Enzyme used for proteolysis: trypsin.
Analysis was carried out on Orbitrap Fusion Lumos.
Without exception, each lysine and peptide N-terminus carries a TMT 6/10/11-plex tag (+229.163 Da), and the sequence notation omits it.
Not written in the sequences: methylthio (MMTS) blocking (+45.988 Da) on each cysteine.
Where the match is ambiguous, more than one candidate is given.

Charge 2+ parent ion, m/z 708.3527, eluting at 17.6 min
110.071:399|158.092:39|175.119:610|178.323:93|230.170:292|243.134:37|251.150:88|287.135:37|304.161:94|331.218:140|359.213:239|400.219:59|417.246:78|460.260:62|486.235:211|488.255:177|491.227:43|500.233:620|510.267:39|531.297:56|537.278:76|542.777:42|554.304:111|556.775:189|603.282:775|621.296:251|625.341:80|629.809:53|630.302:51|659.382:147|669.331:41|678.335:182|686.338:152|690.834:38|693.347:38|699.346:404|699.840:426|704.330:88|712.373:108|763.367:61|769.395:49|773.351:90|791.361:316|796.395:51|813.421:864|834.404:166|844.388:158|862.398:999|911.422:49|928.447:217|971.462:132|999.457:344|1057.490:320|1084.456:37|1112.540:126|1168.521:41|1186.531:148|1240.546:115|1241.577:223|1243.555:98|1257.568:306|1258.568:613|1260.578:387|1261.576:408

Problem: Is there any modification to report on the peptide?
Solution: Affirmative: deamidation on Q2.

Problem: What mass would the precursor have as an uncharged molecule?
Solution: Evaluating 2 × (m/z − 1.00728) gives 1414.691 Da.

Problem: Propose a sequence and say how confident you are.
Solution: EQ[Deamidated]DTSAHLER (confidence 99%)

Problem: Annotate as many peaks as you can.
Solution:
175.119  y1
304.161  y2
417.246  y3
554.304  y4
625.341  y5
712.373  y6
813.421  y7
928.447  y8
1057.490  y9
359.213  b1
488.255  b2
603.282  b3
704.330  b4
791.361  b5
862.398  b6
999.457  b7
500.233  b7++
1112.540  b8
556.775  b8++
1241.577  b9
621.296  b9++
158.092  y1-NH3
287.135  y2-NH3
400.219  y3-NH3
537.278  y4-NH3
796.395  y7-NH3
911.422  y8-NH3
773.351  b5-H2O
844.388  b6-H2O
491.227  b7-H2O++
331.218  a1
460.260  a2
763.367  a5
834.404  a6
971.462  a7
699.346  precursor-H2O++
699.840  precursor-NH3++
243.134  internal LE
251.150  internal HL
110.071  H immonium
230.170  tag ion

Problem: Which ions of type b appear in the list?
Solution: b1, b2, b3, b4, b5, b6, b7, b8 and b9.

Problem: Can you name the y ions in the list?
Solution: y1, y2, y3, y4, y5, y6, y7, y8 and y9.